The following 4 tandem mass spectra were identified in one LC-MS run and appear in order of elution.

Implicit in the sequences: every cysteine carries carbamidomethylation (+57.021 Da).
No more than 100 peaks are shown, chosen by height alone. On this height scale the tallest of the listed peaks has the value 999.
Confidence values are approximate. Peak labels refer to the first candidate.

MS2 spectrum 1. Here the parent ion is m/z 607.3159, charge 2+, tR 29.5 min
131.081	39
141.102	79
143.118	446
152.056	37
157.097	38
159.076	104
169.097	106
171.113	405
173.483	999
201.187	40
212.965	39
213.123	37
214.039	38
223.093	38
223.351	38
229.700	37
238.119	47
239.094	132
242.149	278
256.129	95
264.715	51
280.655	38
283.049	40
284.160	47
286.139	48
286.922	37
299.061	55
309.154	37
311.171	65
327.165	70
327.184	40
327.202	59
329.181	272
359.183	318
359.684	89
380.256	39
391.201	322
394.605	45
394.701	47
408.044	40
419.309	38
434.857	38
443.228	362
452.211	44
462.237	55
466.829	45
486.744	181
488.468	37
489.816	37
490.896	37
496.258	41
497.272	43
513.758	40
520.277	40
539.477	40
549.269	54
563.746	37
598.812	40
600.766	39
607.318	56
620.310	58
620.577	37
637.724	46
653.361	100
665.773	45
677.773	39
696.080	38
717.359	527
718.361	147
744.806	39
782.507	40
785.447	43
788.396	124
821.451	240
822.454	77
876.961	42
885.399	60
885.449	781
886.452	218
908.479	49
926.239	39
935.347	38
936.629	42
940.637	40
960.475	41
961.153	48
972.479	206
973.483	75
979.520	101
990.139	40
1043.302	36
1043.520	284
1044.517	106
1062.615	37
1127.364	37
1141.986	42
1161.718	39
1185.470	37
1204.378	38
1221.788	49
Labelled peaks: 391.20 = y3 | 462.24 = y4 | 549.27 = y5 | 620.31 = y6 | 717.36 = y7 | 359.18 = y7++ | 788.40 = y8 | 394.70 = y8++ | 885.45 = y9 | 443.23 = y9++ | 972.48 = y10 | 486.74 = y10++ | 1043.52 = y11 | 171.11 = b2 | 242.15 = b3 | 329.18 = b4 | 497.27 = b6 | 327.20 = y3-CH4SO | 653.36 = y7-CH4SO | 327.18 = y7-CH4SO++ | 821.45 = y9-CH4SO | 908.48 = y10-CH4SO | 979.52 = y11-CH4SO | 311.17 = b4-H2O | 143.12 = a2 | 607.32 = prec++ | 131.08 = int. AS-CO | 141.10 = int. PA-CO | 159.08 = int. AS | 169.10 = int. PA | 238.12 = int. ASP-H2O | 256.13 = int. ASP | 327.17 = int. ASPA | 359.68 = y7++ isotope | 718.36 = y7 isotope | 822.45 = y9-CH4SO isotope | 886.45 = y9 isotope | 973.48 = y10 isotope | 1044.52 = y11 isotope
Top hit: AVASPAPASAPM[Oxidation]K, very high, 98%

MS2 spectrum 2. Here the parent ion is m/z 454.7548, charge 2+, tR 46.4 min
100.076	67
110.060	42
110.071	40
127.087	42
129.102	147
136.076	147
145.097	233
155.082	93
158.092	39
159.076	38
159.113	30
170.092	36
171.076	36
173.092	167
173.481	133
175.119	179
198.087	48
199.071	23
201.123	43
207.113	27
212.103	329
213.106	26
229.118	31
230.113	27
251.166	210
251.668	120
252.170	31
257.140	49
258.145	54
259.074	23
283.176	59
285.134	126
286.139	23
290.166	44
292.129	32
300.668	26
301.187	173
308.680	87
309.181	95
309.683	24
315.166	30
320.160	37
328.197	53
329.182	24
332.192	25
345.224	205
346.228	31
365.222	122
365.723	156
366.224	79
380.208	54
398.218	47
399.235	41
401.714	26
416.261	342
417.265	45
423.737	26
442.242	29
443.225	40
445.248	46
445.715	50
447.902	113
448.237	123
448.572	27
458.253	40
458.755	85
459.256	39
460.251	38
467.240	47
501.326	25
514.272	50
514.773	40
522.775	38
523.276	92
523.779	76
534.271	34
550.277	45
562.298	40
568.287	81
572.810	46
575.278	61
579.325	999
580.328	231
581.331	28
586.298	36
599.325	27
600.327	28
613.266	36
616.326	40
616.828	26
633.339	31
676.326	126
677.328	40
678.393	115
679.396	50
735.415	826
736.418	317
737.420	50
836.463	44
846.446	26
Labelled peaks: 175.12 = y1 | 345.22 = y3 | 416.26 = y4 | 579.33 = y5 | 290.17 = y5++ | 678.39 = y6 | 735.42 = y7 | 836.46 = y8 | 173.09 = b2 | 230.11 = b3 | 329.18 = b4 | 158.09 = y1-NH3 | 328.20 = y3-NH3 | 399.24 = y4-NH3 | 562.30 = y5-NH3 | 155.08 = b2-H2O | 212.10 = b3-H2O | 145.10 = a2 | 301.19 = a4 | 445.25 = prec-H2O++ | 159.08 = int. TG | 258.15 = int. TGV | 292.13 = int. YAG | 320.16 = int. GVY | 136.08 = imm Y | 213.11 = b3-H2O isotope | 346.23 = y3 isotope | 417.27 = y4 isotope | 580.33 = y5 isotope | 581.33 = y5 2nd isotope | 679.40 = y6 isotope | 736.42 = y7 isotope | 737.42 = y7 2nd isotope
Top hit: ATGVYAGLR with an M+1 precursor, very high, 99%

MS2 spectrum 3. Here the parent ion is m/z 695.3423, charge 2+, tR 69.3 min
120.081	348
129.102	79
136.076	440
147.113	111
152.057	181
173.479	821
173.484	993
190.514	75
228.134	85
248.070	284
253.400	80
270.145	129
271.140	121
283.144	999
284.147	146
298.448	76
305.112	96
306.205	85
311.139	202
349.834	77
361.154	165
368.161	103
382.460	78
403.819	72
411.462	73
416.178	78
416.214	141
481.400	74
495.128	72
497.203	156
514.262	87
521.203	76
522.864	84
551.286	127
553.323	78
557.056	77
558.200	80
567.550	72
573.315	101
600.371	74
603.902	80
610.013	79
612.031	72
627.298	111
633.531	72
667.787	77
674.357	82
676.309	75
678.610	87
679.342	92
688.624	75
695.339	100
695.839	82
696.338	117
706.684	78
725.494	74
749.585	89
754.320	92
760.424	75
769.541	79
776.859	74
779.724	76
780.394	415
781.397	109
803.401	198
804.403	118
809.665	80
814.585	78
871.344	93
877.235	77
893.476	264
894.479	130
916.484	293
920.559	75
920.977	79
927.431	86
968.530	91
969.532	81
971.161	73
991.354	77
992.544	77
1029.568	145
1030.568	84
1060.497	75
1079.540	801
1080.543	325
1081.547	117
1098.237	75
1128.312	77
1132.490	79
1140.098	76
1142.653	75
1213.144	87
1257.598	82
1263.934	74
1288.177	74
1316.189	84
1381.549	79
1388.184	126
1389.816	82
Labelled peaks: 147.11 = y1 | 551.29 = y4 | 679.34 = y5 | 780.39 = y6 | 893.48 = y7 | 1079.54 = y9 | 311.14 = b2 | 368.16 = b3 | 497.20 = b4 | 129.10 = y1-H2O | 283.14 = a2 | 695.34 = prec++ | 521.20 = int. TQQM[Dioxidation] | 120.08 = imm F | 136.08 = imm Y | 284.15 = a2 isotope | 695.84 = prec++ isotope | 696.34 = prec++ 2nd isotope | 781.40 = y6 isotope | 894.48 = y7 isotope | 1080.54 = y9 isotope | 1081.55 = y9 2nd isotope
Top hit: FYGEITQQM[Dioxidation]LK, high, 90%

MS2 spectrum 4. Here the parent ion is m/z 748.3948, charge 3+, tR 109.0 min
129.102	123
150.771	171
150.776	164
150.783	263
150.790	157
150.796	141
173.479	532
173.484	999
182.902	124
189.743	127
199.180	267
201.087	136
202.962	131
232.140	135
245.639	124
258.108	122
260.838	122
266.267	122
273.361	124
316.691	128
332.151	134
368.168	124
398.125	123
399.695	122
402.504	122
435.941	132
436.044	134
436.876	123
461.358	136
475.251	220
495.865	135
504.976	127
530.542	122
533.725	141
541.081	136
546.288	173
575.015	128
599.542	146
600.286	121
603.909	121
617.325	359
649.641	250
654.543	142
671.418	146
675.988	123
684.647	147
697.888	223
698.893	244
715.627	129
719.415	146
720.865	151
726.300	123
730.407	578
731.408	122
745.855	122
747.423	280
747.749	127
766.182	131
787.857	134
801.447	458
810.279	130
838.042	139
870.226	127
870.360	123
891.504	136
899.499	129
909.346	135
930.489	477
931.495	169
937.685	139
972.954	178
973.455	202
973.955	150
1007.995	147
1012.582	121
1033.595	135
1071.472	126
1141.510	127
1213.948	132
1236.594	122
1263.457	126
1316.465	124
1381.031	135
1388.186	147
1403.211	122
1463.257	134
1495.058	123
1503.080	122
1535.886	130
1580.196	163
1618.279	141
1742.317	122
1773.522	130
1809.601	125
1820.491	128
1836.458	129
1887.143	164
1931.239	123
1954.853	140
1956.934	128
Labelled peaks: 475.25 = y4 | 546.29 = y5 | 617.33 = y6 | 730.41 = y7 | 801.45 = y8 | 930.49 = y9 | 1008.00 = y19++ | 129.10 = y1-H2O | 199.18 = a2 | 731.41 = y7 isotope | 931.50 = y9 isotope
Top hit: LLEAETEVANLQEALAAEQAK with an M+2 precursor, high, 90%

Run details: Organism(s): Chlamydomonas reinhardtii. The sample: material: soluble secretome of mating gametes; extract: SDS-PAGE gel slice, tryptic digest. Digestion of the proteins employed trypsin. Setup: Orbitrap Fusion, HCD.